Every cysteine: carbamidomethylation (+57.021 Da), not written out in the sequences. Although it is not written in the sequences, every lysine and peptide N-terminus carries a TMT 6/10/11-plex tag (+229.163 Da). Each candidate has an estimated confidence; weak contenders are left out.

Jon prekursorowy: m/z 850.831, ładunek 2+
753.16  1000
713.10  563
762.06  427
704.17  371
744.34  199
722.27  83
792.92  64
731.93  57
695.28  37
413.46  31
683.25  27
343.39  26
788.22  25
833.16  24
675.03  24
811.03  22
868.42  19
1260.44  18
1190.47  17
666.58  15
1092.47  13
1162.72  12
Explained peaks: 343.39 y3 +PAR, 833.16 y6 +S(ph)RS(ph), 1190.47 y9 +GYH, 868.42 b6, 1092.47 y9-H3PO4, 413.46 b3-H3PO4, 713.10 b5-H2O, 1260.44 b9-H3PO4
Peptide call: GGS(ph)GYHS(ph)RS(ph)PAR
ID confidence: favoured, 70%
Next best: GGS(ph)GY(ph)HSRS(ph)PAR (outside chance, 5%); another sequence or form (outside chance, 25%)

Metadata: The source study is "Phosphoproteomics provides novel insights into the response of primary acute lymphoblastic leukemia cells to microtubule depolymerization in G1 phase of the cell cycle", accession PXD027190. The sample analysed here came from Homo sapiens. The sample: strain: ALL-5 primary acute lymphoblastic leukemia cells; material: cells (G1 phase, elutriated); health: acute lymphoblastic leukemia; medium: Iscove's Modified Dulbecco's Medium with supplements; extract: phosphopeptide enriched (TiO2 and Fe-NTA). Proteins were proteolysed with trypsin. Spectrometer: Orbitrap Fusion Lumos. MS2 resolution: low (0.5 m/z tolerance).